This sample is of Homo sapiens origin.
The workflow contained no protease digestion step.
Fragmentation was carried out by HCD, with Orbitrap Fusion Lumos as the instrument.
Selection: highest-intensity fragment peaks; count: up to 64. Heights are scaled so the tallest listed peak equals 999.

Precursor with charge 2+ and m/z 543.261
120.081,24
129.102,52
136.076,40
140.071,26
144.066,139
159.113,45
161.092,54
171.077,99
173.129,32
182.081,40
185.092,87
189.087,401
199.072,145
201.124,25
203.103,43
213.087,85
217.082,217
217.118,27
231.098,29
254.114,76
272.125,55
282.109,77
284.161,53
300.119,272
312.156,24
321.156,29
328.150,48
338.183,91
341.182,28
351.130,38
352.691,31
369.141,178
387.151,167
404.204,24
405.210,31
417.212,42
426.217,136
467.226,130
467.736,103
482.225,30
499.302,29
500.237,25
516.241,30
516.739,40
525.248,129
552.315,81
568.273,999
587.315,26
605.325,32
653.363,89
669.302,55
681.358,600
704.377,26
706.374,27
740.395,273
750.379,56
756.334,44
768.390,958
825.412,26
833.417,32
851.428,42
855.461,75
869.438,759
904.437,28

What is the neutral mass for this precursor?
1084.507 Da. Working: subtract the proton mass 1.00728 from the m/z, then multiply by 2.

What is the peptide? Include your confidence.
TSESETRLY
Match confidence: 95%
Next best: TSESETLRY (5%)

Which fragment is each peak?
mz,ion
136.076,Y immonium
161.092,a2
171.077,b2-H2O
182.081,y1
189.087,b2
300.119,b3-H2O
341.182,y5++
387.151,b4-H2O
552.315,y4
681.358,y5
750.379,y6-H2O
768.390,y6
904.437,b8